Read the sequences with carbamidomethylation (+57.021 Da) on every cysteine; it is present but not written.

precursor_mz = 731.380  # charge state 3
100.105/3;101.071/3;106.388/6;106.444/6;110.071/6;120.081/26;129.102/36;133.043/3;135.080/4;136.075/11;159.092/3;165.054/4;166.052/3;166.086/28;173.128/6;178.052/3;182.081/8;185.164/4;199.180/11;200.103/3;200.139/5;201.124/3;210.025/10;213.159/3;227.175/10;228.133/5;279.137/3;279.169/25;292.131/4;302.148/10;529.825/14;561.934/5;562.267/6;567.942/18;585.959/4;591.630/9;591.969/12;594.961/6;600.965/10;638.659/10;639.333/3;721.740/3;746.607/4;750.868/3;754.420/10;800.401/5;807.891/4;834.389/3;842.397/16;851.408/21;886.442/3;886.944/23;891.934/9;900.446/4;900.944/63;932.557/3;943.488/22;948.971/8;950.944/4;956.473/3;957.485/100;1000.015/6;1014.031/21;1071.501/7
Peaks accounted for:
immonium F	120.081
y1	166.086
int. IS-CO	173.128
int. VL-CO	185.164
int. LL-CO	199.180
int. IS	201.124
int. VL	213.159
int. LL	227.175
y2	279.169
b14++	750.868
b7	754.420
b15++	807.891
b16-H2O++	842.397
b16++	851.408
b17-H2O++	891.934
b17++	900.944
b18-NH3++	948.971
b9	956.473
b18++	957.485
b19++	1014.031
b10	1071.501
Top candidate: KISRPGDSDDSRSVNSVLLF (90%)
Mods: none
Elemental formula: C93H154N28O33
Share of listed intensity explained: 55%
Backbone bonds with an ion: 9 of 19
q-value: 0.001
Protein's organism: Homo sapiens
Neutral mass: 2191.118 Da
Cleavage: one end was not made by the enzyme
Residues whose order the peaks leave open: K1-D7, S8-D9, S11-V14

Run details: organism=Homo sapiens. Experimental condition: material: prefrontal cortex, sarkosyl-insoluble filament extract; clinical group: FTLD-TDP type C; extract: sarkosyl-insoluble, chymotrypsin digest; fraction: 4. The enzyme used for digestion was chymotrypsin. Precursors were fragmented using HCD; instrument: Q Exactive Plus.